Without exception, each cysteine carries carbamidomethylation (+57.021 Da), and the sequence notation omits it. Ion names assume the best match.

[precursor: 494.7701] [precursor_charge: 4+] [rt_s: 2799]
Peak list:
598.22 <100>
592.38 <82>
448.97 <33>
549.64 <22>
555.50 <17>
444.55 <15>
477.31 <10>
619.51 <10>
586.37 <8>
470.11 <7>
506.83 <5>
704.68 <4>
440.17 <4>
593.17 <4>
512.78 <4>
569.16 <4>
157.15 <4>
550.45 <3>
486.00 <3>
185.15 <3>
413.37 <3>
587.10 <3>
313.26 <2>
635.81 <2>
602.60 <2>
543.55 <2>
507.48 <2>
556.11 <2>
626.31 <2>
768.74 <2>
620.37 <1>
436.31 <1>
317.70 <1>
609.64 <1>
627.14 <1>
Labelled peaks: y10²⁺ at 619.51, y12²⁺ at 704.68, y12³⁺ at 470.11, y13³⁺ at 512.78, y14³⁺ at 555.50, y15³⁺ at 598.22, y16³⁺ at 635.81, b2 at 185.15, b3 at 313.26, y14-H2O³⁺ or y14-NH3³⁺ at 549.64, y15-H2O³⁺ or y15-NH3³⁺ at 592.38
Leading candidate: ALQQQGLTADKYKENLR
Certainty: 99%
Modified residues: none
Molecular formula: C85H142N26O28
Calculated monoisotopic mass: 1975.0487 Da
Precursor error: +1.3 ppm
Backbone bonds with an ion: 6 of 16
Protein: Foldase protein PrsA (prsA, A6QI23)
Residues: 101-117
Order not fixed by the main ion series: G6-L7, T8-R17

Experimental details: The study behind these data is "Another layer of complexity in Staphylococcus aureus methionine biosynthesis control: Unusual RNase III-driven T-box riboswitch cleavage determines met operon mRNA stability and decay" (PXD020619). Species sampled: Staphylococcus aureus subsp. aureus str. Newman. The peptides result from digestion with trypsin. How were the ions fragmented? By CID. Low-resolution MS/MS; allow 0.5 m/z on fragment masses.